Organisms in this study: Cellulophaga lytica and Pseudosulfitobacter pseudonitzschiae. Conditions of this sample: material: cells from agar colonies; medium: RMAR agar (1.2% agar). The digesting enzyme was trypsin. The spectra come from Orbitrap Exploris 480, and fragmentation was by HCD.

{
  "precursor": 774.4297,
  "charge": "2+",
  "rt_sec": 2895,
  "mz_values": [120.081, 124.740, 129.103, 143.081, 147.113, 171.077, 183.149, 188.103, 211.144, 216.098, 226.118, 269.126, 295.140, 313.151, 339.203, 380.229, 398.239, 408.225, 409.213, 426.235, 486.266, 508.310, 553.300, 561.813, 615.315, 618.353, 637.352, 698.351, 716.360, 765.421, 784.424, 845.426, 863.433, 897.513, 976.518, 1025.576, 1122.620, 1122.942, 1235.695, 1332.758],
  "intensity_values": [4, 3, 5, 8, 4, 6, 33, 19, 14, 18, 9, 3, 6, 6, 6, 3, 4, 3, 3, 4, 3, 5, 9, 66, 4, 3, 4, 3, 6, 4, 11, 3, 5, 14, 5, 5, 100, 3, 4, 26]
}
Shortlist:
1) NTPIPQLFETFIK (prob. 0.99)
Modified residues: none
Calculated monoisotopic mass: 1546.8395 Da
Bonds covered: 9 of 12
Protein match: CBS domain containing protein (Celly_1565, F0R9Q7)
Residues: 293-305
Ions assigned:
m/z 120.081: F immonium
m/z 129.103: y1-H2O
m/z 147.113: y1
m/z 183.149: internal PI-CO
m/z 188.103: a2
m/z 211.144: internal PI
m/z 216.098: b2
m/z 226.118: internal PQ
m/z 295.140: b3-H2O
m/z 313.151: b3
m/z 339.203: internal IPQ
m/z 398.239: a4
m/z 408.225: b4-H2O
m/z 426.235: b4
m/z 508.310: y4
m/z 553.300: y9-NH3 2+
m/z 561.813: y9 2+
m/z 615.315: internal PQLFE
m/z 618.353: y10 2+
m/z 637.352: y5
m/z 716.360: internal PQLFET
m/z 765.421: parent-H2O 2+
m/z 784.424: y6
m/z 897.513: y7
m/z 1025.576: y8
m/z 1122.620: y9
m/z 1235.695: y10
m/z 1332.758: y11